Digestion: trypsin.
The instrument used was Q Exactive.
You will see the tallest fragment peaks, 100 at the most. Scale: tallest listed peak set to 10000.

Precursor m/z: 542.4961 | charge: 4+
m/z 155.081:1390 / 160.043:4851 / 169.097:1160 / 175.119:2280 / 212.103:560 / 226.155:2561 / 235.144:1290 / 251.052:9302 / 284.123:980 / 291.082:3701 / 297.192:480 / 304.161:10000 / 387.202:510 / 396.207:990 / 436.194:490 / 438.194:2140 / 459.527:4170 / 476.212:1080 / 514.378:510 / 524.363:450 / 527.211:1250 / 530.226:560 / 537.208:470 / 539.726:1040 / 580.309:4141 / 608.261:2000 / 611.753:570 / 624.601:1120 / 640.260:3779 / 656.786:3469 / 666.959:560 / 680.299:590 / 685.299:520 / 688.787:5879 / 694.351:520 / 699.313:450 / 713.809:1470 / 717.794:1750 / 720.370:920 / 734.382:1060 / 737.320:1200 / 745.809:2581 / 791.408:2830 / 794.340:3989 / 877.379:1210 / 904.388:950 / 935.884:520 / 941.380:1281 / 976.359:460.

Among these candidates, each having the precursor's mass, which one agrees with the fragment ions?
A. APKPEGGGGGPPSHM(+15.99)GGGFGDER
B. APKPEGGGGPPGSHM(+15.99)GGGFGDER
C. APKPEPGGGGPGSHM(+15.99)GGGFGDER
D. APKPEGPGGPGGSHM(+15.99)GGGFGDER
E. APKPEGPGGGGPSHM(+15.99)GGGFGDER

Candidate D: APKPEGPGGPGGSHM(+15.99)GGGFGDER.

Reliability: near certain
Fragment assignments:
155.081 → internal-GP
169.097 → b2
175.119 → y1
212.103 → internal-GPG
226.155 → internal-PK
284.123 → internal-PEG
297.192 → b3
304.161 → y2
387.202 → b9-H2O 2+
396.207 → b9 2+
436.194 → internal-PGGSH
459.527 → y14 3+
476.212 → y4
539.726 → y10 2+
580.309 → b6
608.261 → y13-CH4SO 2+
611.753 → y12 2+
640.260 → y13 2+
656.786 → y14-CH4SO 2+
666.959 → y21 3+
680.299 → y6
688.787 → y14 2+
699.313 → y22 3+
713.809 → y16-CH4SO 2+
734.382 → b8
737.320 → y7
745.809 → y16 2+
791.408 → b9
794.340 → y8
877.379 → y9-CH4SO
935.884 → y20 2+
941.380 → y9